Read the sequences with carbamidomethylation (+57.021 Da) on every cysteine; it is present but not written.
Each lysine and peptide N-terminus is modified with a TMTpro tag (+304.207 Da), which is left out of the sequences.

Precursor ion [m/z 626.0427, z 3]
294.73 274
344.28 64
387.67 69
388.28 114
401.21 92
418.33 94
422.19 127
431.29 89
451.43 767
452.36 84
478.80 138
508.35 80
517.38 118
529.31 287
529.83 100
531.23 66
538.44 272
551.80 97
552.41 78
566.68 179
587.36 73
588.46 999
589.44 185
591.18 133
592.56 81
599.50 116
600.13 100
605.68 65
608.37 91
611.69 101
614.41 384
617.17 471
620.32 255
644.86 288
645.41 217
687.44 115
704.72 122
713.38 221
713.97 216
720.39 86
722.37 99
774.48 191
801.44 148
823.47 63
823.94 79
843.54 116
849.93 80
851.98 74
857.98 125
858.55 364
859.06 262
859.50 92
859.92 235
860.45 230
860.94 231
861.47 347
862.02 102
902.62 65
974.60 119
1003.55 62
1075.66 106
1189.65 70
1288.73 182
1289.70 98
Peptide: LVQESLTNVHK (prob. 0.99)
Modified residues: only the fixed ones
Precursor mass error: -0.7 ppm
Explained intensity: 57%
Bond coverage: 10 of 10
Observed mass: 1875.106 Da
Explained peaks: 294.73 is y2++, 344.28 is y3++, 387.67 is b4++, 401.21 is y4++, 418.33 is b1+, 422.19 is b5-H2O++, 431.29 is b5++, 451.43 is y1+, 452.36 is y1+ iso1, 478.80 is b6-H2O++, 508.35 is y6++, 517.38 is b2+, 529.31 is b7-H2O++, 538.44 is b7++, 551.80 is y7++, 588.46 is y2+, 589.44 is y2+ iso1, 620.32 is parent-H2O+++, 644.86 is b9++, 645.41 is b3+, 687.44 is y3+, 713.38 is b10++, 774.48 is b4+, 801.44 is y4+, 861.47 is b5+, 902.62 is y5+, 974.60 is b6+, 1075.66 is b7+, 1189.65 is b8+, 1288.73 is b9+, 1289.70 is b9+ iso1

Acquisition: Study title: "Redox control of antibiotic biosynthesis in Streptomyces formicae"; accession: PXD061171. The analysed material came from Streptomyces formicae. Conditions of this sample: material: whole-cell biomass; medium: SFM agar; time: 5 days growth. The peptides come from proteins digested with trypsin. MS instrument: Orbitrap Eclipse | fragmentation: CID. Expect fragment mass errors of up to 0.5 m/z.